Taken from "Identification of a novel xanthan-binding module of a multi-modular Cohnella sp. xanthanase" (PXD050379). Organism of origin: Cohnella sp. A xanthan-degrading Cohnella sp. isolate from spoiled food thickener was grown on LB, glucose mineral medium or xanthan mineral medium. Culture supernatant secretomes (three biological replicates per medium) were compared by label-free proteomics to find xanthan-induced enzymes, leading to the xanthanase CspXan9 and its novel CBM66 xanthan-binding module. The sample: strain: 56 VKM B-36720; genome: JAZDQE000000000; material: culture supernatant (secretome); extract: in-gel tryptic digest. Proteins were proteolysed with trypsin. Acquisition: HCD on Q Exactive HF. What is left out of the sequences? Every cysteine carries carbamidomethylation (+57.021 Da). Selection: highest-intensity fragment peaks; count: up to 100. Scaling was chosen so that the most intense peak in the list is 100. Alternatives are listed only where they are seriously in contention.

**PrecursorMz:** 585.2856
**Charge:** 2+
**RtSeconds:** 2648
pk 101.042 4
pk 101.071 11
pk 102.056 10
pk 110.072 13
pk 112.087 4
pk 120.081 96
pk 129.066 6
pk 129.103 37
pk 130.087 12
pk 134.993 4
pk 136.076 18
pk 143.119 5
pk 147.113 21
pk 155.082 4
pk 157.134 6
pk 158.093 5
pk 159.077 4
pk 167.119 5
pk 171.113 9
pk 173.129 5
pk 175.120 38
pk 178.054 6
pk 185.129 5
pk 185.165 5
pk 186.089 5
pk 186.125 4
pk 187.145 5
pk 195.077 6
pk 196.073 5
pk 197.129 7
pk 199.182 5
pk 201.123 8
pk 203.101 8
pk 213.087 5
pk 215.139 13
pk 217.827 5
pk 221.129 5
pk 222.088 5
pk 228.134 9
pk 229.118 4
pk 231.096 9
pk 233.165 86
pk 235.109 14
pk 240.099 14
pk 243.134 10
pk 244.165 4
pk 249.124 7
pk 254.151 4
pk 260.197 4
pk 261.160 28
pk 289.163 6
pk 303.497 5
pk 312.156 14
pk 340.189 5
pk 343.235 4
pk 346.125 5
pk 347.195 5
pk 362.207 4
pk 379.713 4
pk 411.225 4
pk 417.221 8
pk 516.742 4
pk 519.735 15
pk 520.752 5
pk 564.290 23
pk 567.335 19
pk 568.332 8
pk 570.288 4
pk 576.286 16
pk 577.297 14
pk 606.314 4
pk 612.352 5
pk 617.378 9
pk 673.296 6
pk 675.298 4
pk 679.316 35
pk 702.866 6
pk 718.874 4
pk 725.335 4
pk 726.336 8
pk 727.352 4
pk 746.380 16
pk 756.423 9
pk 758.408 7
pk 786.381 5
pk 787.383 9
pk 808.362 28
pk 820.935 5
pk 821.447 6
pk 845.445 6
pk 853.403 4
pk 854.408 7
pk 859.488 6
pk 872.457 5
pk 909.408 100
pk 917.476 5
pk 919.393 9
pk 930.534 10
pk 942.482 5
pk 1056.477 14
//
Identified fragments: y1 +R = 175.120, y2 +N = 289.163, y3 +Q = 417.221, y4 +F = 564.290, y5 +D = 679.316, y6 +E = 808.362, y7 +T = 909.408, y8 +F = 1056.477, b2 +LF = 261.160, b3 +T = 362.207, y1-NH3 = 158.093, y8-H2O^2+ = 519.735, a2 = 233.165, internal-TE-CO = 203.101, internal-TE-H2O = 213.087, internal-FT-CO = 221.129, internal-TE = 231.096, internal-FT = 249.124, internal-TED = 346.125, immonium Q = 101.071, immonium E = 102.056, immonium R-NH3 = 112.087, immonium F = 120.081
Best hit: LFTEDFQNR
Confidence: 99%
PTMs: none
Precursor mass error: +4.6 ppm
Explained intensity: 49%
From protein: N-acetylmuramoyl-L-alanine amidase (KB449_11295, A0ABT6TI73)